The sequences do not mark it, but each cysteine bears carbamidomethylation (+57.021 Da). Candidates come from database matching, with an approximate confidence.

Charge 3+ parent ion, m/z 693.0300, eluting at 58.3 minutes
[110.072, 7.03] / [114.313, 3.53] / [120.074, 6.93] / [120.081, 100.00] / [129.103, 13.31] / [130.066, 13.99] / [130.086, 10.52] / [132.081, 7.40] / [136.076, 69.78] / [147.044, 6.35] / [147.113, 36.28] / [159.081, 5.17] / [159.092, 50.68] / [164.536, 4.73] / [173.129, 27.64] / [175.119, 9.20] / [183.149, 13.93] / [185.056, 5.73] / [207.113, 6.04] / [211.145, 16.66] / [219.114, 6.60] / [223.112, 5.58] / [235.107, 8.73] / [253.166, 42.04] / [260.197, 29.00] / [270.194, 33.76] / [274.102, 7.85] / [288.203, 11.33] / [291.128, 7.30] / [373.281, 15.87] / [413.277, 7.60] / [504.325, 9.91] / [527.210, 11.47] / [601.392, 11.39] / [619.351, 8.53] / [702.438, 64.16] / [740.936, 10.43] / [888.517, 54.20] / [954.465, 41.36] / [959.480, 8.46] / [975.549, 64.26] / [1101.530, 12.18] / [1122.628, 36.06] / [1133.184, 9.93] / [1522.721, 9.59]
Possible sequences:
1. IRPEGQDSAFSWTDLLLK picked at isotope +1 (0.90)
Molecular formula: C94H146N24O29 | Backbone bonds with an ion: 9 of 17 | Observed mass: 2076.068 Da (M+1 peak)
Assignments:
120.081	immonium F
129.103	y1-18
130.086	y1-17
147.113	y1
159.092	immonium W
175.119	b3-18^2+
207.113	int FS-28
219.114	int AF
235.107	int FS
253.166	b2-17
260.197	y2
270.194	b2
274.102	int DSA
373.281	y3
527.210	int PEGQD
601.392	y5
702.438	y6
888.517	y7
954.465	b9
975.549	y8
1101.530	b10
1122.628	y9

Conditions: Organism of origin: Homo sapiens. For these spectra the fragmentation method was HCD.